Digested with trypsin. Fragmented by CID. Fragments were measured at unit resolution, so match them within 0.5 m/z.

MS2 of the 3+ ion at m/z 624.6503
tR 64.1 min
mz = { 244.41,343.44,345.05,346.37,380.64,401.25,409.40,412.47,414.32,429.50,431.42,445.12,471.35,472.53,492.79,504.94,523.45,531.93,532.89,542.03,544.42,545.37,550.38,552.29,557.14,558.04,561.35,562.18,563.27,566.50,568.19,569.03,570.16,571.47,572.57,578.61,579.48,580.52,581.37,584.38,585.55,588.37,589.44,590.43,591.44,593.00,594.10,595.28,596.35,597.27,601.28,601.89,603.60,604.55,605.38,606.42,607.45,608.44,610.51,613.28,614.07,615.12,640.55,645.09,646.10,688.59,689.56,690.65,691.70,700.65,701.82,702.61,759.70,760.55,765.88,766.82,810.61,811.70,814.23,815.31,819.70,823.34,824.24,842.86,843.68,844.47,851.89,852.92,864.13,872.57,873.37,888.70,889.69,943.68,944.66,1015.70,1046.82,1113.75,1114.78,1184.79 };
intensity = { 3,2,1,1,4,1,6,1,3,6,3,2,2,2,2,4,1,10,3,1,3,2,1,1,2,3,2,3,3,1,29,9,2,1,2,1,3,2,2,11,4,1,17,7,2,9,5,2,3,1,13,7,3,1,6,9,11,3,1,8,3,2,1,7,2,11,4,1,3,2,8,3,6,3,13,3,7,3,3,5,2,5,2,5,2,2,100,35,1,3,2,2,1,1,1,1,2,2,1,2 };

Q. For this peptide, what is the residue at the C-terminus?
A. Lysine, written K.

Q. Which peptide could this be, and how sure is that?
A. AVGDKLPEC[Propionamide]EAVC[Carbamidomethyl]GKPK
Probability correct: 0.90

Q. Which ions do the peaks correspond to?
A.
244.41	y2
429.50	y4
531.93	y9++
568.19	y15+++
589.44	y5
590.43	y5 13C
593.00	b11++
601.28	y16+++
645.09	y11++
688.59	y6
689.56	y6 13C
759.70	y7
760.55	y7 13C
765.88	y13++
810.61	b8
811.70	b8 13C
851.89	y15++
888.70	y8
889.69	y8 13C